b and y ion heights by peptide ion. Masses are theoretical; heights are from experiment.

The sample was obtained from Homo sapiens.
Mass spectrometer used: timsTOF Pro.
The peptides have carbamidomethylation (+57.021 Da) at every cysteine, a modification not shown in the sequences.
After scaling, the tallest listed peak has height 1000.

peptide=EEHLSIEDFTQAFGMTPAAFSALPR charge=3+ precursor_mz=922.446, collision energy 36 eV
385.256 [760] (y3);
456.293 [816] (y4);
465.264 [1000] (y9^2);
509.235 [520] (b4);
543.325 [736] (y5);
581.308 [464] (y11^2);
601.272 [944] (b10^2);
665.302 [880] (b11^2);
683.353 [760] (y13^2);
690.393 [328] (y6);
700.820 [808] (b12^2);
709.352 [720] (b6);
761.430 [80] (y7);
802.865 [792] (b14^2);
832.468 [416] (y8);
838.394 [360] (b7);
918.909 [696] (b16^2);
929.520 [608] (y9);
953.421 [448] (b8);
1030.568 [400] (y10);
1100.490 [432] (b9);
1161.609 [352] (y11);
1201.537 [624] (b10);
1218.630 [392] (y12);
1329.596 [368] (b11);
1365.698 [512] (y13);
1400.633 [360] (b12);
1547.701 [656] (b13)

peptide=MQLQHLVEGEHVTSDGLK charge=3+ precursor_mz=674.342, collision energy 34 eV
260.106 [225] (b2);
317.218 [167] (y3);
373.190 [419] (b3);
428.730 [858] (y8^2);
501.249 [414] (b4);
519.277 [330] (y5);
521.762 [759] (y10^2);
586.283 [335] (y11^2);
620.325 [728] (y6);
638.308 [251] (b5);
651.817 [759] (b11^2);
692.359 [440] (y13^2);
701.351 [482] (b12^2);
719.393 [314] (y7);
751.392 [806] (b6);
751.875 [534] (b13^2);
760.889 [707] (y14^2);
824.918 [429] (y15^2);
850.460 [246] (b7);
852.904 [519] (b15^2);
856.452 [544] (y8);
881.415 [723] (b16^2);
881.460 [864] (y16^2);
937.957 [502] (b17^2);
979.503 [236] (b8);
1036.524 [424] (b9);
1042.516 [529] (y10);
1165.567 [110] (b10);
1171.559 [1000] (y11);
1270.627 [188] (y12);
1383.711 [487] (y13)

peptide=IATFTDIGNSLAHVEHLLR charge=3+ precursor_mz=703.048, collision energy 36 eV
286.176 [65] (b3);
288.203 [171] (y2);
401.287 [351] (y3);
452.262 [388] (y7^2);
534.292 [196] (b5);
538.346 [590] (y4);
587.838 [354] (y10^2);
644.860 [320] (y11^2);
649.319 [270] (b6);
667.389 [373] (y5);
673.370 [441] (y12^2);
729.912 [376] (y13^2);
766.457 [174] (y6);
787.426 [494] (y14^2);
837.950 [1000] (y15^2);
903.516 [280] (y7);
910.471 [31] (b17^2);
911.484 [264] (y16^2);
933.468 [174] (b9);
962.008 [205] (y17^2);
967.013 [28] (b18^2);
974.553 [214] (y8);
997.526 [584] (y18^2);
1087.637 [28] (y9);
1174.669 [261] (y10);
1288.712 [31] (y11);
1345.734 [180] (y12)

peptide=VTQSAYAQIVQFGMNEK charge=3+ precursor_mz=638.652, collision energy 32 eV
363.168 [823] (y6^2);
390.198 [754] (y3);
521.239 [223] (y4);
578.260 [738] (y5);
650.314 [900] (b6);
721.352 [869] (b7);
725.329 [1000] (y6);
849.410 [539] (b8);
853.387 [785] (y7);
857.417 [377] (y15^2);
952.456 [639] (y8);
962.494 [438] (b9);
1061.563 [300] (b10);
1065.540 [577] (y9)